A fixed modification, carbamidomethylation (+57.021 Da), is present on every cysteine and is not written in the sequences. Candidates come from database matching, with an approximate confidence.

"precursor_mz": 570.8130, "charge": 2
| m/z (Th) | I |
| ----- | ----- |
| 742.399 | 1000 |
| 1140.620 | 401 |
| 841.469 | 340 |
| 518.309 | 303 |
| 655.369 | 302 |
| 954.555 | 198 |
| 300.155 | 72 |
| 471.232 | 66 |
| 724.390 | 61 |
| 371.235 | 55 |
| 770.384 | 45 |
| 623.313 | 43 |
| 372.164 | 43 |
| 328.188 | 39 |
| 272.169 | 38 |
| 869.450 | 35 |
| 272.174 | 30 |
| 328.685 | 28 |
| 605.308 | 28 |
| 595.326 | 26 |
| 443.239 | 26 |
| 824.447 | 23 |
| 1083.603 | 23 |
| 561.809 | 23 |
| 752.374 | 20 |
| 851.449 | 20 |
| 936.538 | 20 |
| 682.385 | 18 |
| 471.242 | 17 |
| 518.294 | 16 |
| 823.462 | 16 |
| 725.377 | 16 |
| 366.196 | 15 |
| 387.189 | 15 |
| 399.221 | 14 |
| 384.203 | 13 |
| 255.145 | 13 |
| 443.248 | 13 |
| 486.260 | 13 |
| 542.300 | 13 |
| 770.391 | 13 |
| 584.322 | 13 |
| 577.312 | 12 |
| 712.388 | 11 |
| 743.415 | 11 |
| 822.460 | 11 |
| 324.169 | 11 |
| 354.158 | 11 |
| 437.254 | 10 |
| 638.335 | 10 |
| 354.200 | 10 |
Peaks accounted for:
272.174: y2
371.235: y3
518.309: y4
655.369: y5
328.188: y5^2+
742.399: y6
841.469: y7
954.555: y8
1083.603: y9
542.300: y9^2+
300.155: b3
399.221: b4
486.260: b5
623.313: b6
770.384: b7
869.450: b8
255.145: y2-NH3
638.335: y5-NH3
724.390: y6-H2O
725.377: y6-NH3
823.462: y7-H2O
824.447: y7-NH3
936.538: y8-H2O
605.308: b6-H2O
752.374: b7-H2O
851.449: b8-H2O
561.809: precursor-H2O^2+
1140.620: precursor
324.169: VSH internal
354.158: SHF-H2O internal
372.164: SHF internal
384.203: HFV internal
437.254: LVSH internal
Rank 1: GELVSHFVPR
Est. probability: 99%
Mods: none | Mass error: +2.4 ppm | Bond coverage: 8 of 9 | Protein match: Uncharacterized protein (D1632_05035, A0A3M7LFH3) | Residues: 644-653 | Precursor neutral mass: 1139.611 Da | Termini: one end was not made by the enzyme | Order not fixed by the main ion series: P9-R10

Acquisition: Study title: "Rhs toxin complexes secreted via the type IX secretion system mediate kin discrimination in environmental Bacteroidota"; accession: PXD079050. The origin of the sample is Chryseobacterium nematophagum. The sample: material: culture supernatant (secreted proteins); genotype: wild type; time: overnight culture; extract: TCA precipitation. The protein sample was treated with trypsin for digestion. Spectra from timsTOF HT.